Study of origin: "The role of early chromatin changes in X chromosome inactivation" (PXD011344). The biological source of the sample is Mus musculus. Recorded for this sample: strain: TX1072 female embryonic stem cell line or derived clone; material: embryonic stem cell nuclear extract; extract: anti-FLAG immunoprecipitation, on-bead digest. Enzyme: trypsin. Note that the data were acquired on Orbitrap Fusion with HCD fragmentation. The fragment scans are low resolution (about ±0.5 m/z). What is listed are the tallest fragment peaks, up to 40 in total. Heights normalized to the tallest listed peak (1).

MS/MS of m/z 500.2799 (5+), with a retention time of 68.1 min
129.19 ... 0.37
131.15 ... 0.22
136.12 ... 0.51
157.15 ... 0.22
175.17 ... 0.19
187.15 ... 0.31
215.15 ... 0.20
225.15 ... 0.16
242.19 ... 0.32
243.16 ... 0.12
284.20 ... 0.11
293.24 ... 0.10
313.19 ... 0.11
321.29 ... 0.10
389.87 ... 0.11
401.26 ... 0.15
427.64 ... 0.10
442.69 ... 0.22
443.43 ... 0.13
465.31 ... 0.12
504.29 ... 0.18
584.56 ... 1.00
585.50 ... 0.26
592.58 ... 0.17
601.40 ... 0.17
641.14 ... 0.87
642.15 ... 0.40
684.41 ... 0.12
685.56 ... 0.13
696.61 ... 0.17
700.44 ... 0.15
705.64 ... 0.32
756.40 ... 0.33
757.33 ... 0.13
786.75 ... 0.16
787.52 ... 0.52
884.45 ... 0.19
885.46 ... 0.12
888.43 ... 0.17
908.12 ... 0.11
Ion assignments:
immonium Y 136.12
y1-H2O or b3^2 157.15
y1 175.17
b2-NH3 225.15
b2 242.19
b3 313.19
y5^2 321.29
y11^3 427.64
y4 504.29
y10^2 584.56
y11^2 641.14
b12-H2O^2 or y17-H2O^3 685.56
y12-H2O^2 696.61
y12^2 705.64
y6 756.40
y6 M+1 757.33
y7 884.45
y7 M+1 885.46
y15^2 908.12
Best match: LQAIEKELYELGLLKDHSLER
Match confidence: near certain
Alternatives: n/a
Elemental formula: C112H185N29O35; Source protein: Glutaminyl-peptide cyclotransferase (Qpct, Q9CYK2); Protein's organism: Mus musculus; Precursor neutral mass: 2496.363 Da; Order taken from the database: L1-Q2, I4-K6, E7-Y9, G12-L14, S18-E20